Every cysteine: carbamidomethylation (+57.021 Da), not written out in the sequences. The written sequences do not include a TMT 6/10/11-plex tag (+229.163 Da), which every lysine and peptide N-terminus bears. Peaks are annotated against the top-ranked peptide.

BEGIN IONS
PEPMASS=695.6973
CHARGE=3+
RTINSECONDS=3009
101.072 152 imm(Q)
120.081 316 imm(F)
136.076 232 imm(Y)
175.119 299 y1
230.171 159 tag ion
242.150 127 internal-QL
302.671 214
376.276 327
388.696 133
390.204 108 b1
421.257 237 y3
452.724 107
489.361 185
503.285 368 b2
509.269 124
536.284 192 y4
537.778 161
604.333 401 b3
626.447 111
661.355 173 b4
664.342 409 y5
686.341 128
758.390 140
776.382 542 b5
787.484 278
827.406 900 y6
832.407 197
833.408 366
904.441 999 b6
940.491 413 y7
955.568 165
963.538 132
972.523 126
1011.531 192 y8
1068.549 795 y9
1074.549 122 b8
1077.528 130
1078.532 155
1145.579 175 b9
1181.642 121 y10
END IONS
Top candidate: CITGDQLGALYQDFVR
How sure: near certain
Lower-ranked matches: none in contention
Mods: only the fixed ones
Molecular formula: C89[13C]4H146N23[15N]O28S
Calculated monoisotopic mass: 2084.0564 Da
Mass error: +6.6 ppm
Share of listed intensity explained: 70%
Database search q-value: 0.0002
Source protein: Gamma-enolase (Eno2, P07323)
Precursor neutral mass: 2084.070 Da

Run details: The sample was sourced from Rattus norvegicus. Sample conditions: material: adenohypophysis; multiplexed conditions: negative control and GnRH (gonadorelin) treated. The digesting enzyme was trypsin. Acquired on Q Exactive HF with HCD.